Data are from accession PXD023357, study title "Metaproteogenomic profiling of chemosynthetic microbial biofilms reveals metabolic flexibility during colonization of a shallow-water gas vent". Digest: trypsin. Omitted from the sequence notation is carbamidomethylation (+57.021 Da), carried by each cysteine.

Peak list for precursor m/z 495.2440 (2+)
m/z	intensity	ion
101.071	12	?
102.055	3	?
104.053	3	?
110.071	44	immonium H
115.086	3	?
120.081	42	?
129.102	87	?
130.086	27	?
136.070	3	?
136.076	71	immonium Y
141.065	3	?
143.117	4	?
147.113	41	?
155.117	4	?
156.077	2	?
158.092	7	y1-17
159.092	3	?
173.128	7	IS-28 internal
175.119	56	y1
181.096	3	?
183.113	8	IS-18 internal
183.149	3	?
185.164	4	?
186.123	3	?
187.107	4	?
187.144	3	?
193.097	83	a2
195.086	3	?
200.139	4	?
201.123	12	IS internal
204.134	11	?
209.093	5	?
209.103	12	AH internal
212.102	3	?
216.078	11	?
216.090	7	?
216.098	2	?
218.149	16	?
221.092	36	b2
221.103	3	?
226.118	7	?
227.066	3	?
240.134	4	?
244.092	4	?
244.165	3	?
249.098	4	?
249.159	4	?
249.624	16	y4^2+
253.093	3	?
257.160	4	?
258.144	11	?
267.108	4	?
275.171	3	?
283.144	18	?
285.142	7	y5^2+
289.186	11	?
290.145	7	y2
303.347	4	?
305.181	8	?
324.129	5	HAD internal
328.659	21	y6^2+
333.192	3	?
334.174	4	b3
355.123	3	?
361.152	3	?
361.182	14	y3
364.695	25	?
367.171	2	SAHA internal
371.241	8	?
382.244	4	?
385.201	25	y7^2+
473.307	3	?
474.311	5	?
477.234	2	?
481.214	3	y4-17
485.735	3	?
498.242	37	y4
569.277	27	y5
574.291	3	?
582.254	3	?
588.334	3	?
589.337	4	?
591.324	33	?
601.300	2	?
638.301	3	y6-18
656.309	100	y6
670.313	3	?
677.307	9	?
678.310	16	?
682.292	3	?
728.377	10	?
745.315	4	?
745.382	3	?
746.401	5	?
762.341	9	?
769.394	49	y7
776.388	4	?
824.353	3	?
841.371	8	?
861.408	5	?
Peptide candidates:
1. GYISAHADR (99%)
Modified residues: none
Intensity explained: 52%
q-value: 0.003
Measured neutral mass: 988.473 Da
Residues the ladder does not order: G1-Y2